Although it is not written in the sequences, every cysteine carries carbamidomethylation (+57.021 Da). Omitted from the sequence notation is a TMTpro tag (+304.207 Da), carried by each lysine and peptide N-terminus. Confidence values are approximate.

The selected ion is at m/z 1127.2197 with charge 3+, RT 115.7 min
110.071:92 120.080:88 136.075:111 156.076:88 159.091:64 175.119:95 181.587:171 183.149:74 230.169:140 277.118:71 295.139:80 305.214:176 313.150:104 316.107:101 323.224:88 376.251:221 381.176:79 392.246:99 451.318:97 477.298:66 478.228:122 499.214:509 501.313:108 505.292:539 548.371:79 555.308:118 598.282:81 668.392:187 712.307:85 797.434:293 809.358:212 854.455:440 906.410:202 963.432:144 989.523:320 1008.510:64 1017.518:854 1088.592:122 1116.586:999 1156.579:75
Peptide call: SYIEGYVPSQADVAVFEAVSGPPPADLCH (90%)
Modifications: only the fixed ones | Theoretical neutral mass: 3378.6403 Da | Mass error: -0.9 ppm | Intensity explained: 75% | Cleavages seen: 13 of 28 | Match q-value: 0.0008 | Source protein: Elongation factor 1-beta (Eef1b, O70251) | Species: Mus musculus | Observed mass: 3378.637 Da | Termini: one end was not made by the enzyme | Order not shown by the fragments: P8-S20, P24-L27
What each peak is: 156.076 [y1+] | 316.107 [y2+] | 712.307 [y6+] | 809.358 [y7+] | 906.410 [y8+] | 963.432 [y9+] | 392.246 [b1+] | 555.308 [b2+] | 668.392 [b3+] | 797.434 [b4+] | 854.455 [b5+] | 1017.518 [b6+] | 1116.586 [b7+] | 989.523 [a6+] | 1088.592 [a7+] | 277.118 [internal-FE] | 295.139 [internal-PSQ-H2O] | 313.150 [internal-PSQ] | 381.176 [internal-PPAD] | 478.228 [internal-PPPAD] | 499.214 [internal-PSQAD] | 598.282 [internal-PSQADV] | 110.071 [immonium H] | 120.080 [immonium F] | 136.075 [immonium Y] | 305.214 [cleaved tag]

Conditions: Organism: Mus musculus. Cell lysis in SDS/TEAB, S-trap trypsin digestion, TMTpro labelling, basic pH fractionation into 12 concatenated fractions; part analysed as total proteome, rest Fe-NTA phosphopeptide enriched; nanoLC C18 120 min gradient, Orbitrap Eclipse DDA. Sample details: material: chondrocytes; extract: total protein (unenriched); fraction: 10. Protein digestion was performed with trypsin.